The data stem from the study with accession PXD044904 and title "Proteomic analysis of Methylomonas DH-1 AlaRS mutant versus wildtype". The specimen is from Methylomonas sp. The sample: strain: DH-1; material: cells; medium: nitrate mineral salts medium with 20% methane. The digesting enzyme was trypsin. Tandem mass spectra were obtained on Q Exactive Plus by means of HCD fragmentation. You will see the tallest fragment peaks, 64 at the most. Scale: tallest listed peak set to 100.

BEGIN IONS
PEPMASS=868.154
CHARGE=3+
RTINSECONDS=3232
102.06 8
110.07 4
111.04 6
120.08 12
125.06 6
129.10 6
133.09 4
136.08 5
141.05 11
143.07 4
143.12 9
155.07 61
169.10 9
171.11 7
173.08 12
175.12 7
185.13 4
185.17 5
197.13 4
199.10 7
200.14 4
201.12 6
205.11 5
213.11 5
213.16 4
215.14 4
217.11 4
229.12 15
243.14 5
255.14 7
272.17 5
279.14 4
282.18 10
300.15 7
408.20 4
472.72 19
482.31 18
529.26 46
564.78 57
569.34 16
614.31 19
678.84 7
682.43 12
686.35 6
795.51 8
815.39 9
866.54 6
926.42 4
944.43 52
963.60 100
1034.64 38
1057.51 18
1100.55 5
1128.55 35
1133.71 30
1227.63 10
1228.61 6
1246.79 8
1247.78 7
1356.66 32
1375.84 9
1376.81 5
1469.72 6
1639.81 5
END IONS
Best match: [Carbamidomethyl]-RLETEEELAVEIVAPALLSPLPR
Confidence: 0.55
Competing matches: RLETE[Carbamidomethyl]EELAVEIVAPALLSPLPR - 0.05; RLE[Carbamidomethyl]TEEELAVEIVAPALLSPLPR - 0.05
The fragments leave the site open.
Neutral mass: 2601.440 Da
Assignments (first sequence): 102.06 (imm. E), 143.12 (internal AV-CO), 169.10 (internal AP), 171.11 (internal AV), 175.12 (y1), 185.13 (internal LA), 185.17 (internal IV-CO), 201.12 (internal LS), 213.16 (internal IV), 215.14 (internal LE-CO), 229.12 (internal VE), 243.14 (internal LE), 255.14 (y2-NH3), 272.17 (y2), 282.18 (internal PAL), 300.15 (internal AVE), 408.20 (b6++), 472.72 (b7++), 482.31 (y4), 529.26 (b8++), 564.78 (b9++), 569.34 (y5), 614.31 (b10++), 678.84 (b11++), 682.43 (y6), 686.35 (b5), 795.51 (y7), 815.39 (b6), 866.54 (y8), 926.42 (b7-H2O), 944.43 (b7), 963.60 (y9), 1034.64 (y10), 1057.51 (b8), 1128.55 (b9), 1133.71 (y11), 1227.63 (b10), 1246.79 (y12), 1356.66 (b11), 1375.84 (y13)